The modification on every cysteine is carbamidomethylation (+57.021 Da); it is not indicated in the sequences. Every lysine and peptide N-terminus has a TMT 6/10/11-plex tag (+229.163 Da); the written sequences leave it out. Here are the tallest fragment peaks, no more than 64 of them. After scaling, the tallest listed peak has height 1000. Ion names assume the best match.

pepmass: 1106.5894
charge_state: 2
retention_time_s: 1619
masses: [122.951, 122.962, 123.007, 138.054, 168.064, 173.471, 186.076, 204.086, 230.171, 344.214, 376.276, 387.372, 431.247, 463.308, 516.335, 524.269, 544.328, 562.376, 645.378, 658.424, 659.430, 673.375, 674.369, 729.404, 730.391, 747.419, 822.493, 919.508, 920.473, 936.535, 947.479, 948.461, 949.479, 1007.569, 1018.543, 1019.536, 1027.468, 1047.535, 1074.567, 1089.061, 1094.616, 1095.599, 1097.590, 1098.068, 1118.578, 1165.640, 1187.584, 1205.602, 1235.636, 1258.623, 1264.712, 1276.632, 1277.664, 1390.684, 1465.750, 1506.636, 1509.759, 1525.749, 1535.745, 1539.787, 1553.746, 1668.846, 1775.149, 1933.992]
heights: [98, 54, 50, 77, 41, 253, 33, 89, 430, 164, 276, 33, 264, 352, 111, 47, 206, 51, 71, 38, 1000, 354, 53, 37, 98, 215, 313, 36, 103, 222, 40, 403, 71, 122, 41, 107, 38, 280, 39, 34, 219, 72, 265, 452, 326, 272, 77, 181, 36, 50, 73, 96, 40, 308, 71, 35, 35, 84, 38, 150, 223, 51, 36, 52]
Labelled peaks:
mz,ion
376.276,y1 +K
463.308,y2 +S
562.376,y3 +V
659.430,y4 +P
822.493,y5 +Y
936.535,y6 +N
1007.569,y7 +A
1094.616,y8 +S
1165.640,y9 +A
1264.712,y10 +V
1539.787,y12 +GW(diox)
1668.846,y13 +E
344.214,b1 +N
431.247,b2 +S
544.328,b3 +I
673.375,b4 +E
730.391,b5 +G
948.461,b6 +W(diox)
1047.535,b7 +V
1118.578,b8 +A
1205.602,b9 +S
1276.632,b10 +A
1390.684,b11 +N
1553.746,b12 +Y
919.508,y6-NH3
1465.750,y11-NH3
1187.584,b9-H2O
1258.623,b10-H2O
1535.745,b12-H2O
516.335,a3
645.378,a4
920.473,a6
1019.536,a7
1525.749,a12
1097.590,prec-H2O++
1098.068,prec-NH3++
230.171,intact tag
Proposed sequence: NSIEGW(diox)VASANYPVSK
Assignment confidence: 90%
Formula: C93[13C]8H156N22[15N]2O31
Theoretical neutral mass: 2211.1577 Da
Precursor error: +2.9 ppm
Intensity explained: 82%
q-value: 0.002
From protein: Uncharacterized protein (CHLRE_07g321400v5, A0A2K3DJ22)
Precursor neutral mass: 2211.164 Da
Order not fixed by the main ion series: none

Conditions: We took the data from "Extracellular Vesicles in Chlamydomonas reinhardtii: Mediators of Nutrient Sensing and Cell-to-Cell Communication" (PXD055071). This sample is of Chlamydomonas reinhardtii origin. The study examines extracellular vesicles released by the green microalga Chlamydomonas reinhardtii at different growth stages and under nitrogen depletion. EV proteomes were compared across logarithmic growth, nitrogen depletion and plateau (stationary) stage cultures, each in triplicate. Conditions of this sample: material: extracellular vesicles from culture medium. enzyme=trypsin. Acquired on Orbitrap Fusion with HCD.